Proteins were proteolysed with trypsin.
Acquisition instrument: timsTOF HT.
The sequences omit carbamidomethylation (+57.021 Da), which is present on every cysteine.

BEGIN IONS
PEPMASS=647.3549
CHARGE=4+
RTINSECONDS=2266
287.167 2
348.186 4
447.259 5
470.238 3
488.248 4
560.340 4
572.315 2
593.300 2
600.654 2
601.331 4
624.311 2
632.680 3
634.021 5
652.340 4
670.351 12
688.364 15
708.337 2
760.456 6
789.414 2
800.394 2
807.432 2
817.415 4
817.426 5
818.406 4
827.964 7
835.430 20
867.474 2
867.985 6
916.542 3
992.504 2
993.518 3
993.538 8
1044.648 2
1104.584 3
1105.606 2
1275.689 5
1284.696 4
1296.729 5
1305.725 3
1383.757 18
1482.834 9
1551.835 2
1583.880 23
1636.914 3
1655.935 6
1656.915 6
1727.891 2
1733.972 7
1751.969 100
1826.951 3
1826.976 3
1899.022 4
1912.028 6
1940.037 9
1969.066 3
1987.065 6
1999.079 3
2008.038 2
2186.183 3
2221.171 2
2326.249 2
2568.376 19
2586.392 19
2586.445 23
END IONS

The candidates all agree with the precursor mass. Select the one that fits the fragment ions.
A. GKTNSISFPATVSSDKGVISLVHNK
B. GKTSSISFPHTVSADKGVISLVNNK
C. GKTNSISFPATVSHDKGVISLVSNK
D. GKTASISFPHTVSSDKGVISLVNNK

C fits best. b and y ions matched in the spectrum: 16 for A, 4 for B, 25 for C and 3 for D.

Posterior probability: 99%
Peak identities:
287.167: b3
348.186: y3
447.259: y4
470.238: b5-18
488.248: b5
560.340: y5
601.331: b6
670.351: b7-18
688.364: b7
760.456: y7
817.415: b8-18
818.406: b8-17
827.964: y16^2+
835.430: b8
867.474: y17-18^2+
867.985: y17-17^2+
916.542: y9
993.538: y19^2+
1044.648: y10
1104.584: b11
1296.729: y12
1383.757: y13
1482.834: y14
1583.880: y15
1636.914: y16-18
1727.891: b17
1733.972: y17-18
1751.969: y17
1826.951: b18
1899.022: y18
1912.028: a19
1940.037: b19
1969.066: y19-17
2186.183: y21
2221.171: b22-18
2326.249: b23
2586.392: precursor